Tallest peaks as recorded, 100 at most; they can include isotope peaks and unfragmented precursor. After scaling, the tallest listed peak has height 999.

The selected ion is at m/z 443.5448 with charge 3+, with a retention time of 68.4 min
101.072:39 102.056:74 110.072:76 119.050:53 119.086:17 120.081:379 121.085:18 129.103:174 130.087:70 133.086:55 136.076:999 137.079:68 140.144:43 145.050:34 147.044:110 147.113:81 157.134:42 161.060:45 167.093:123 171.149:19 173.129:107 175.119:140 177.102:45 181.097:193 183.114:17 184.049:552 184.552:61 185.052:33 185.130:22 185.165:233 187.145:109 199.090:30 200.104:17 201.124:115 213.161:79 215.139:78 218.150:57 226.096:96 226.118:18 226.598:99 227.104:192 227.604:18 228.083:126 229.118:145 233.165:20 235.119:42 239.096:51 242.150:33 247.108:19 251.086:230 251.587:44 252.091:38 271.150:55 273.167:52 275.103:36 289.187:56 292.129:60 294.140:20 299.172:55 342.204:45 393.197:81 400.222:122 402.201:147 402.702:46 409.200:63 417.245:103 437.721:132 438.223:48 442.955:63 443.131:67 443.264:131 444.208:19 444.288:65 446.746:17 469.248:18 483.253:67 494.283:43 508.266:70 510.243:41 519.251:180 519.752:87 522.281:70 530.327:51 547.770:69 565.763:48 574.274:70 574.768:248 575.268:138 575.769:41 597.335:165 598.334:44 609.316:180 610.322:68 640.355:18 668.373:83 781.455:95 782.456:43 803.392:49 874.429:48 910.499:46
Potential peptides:
- YQYAH(cam)TWFR [90%]
PTMs: carbamidomethylation on H5 | Molecular formula: C64H81N17O15 | Theoretical neutral mass: 1327.6098 Da | Precursor mass error: +2.1 ppm | Intensity explained: 38% | Neutral mass: 1327.613 Da
Fragment ions: 175.119 = y1, 508.266 = y3, 609.316 = y4, 803.392 = y5, 402.201 = y5++, 874.429 = y6, 437.721 = y6++, 519.251 = y7++, 292.129 = b2, 393.197 = y5-H2O++, 510.243 = y7-H2O++, 574.274 = y8-H2O++, 574.768 = y8-NH3++, 275.103 = b2-NH3, 101.072 = imm. Q, 110.072 = imm. H, 120.081 = imm. F, 136.076 = imm. Y, 121.085 = imm. F M+1, 137.079 = imm. Y M+1, 402.702 = y5++ M+1, 438.223 = y6++ M+1, 519.752 = y7++ M+1, 575.268 = y8-NH3++ M+1, 575.769 = y8-NH3++ M+2, 610.322 = y4 M+1

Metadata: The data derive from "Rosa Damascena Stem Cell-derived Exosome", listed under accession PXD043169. Source organism: Rosa x damascena. Recorded for this sample: material: stem cell-derived exosome; extract: SDS-PAGE in-gel tryptic digest. The digestion used trypsin. Instrument of acquisition: Q Exactive.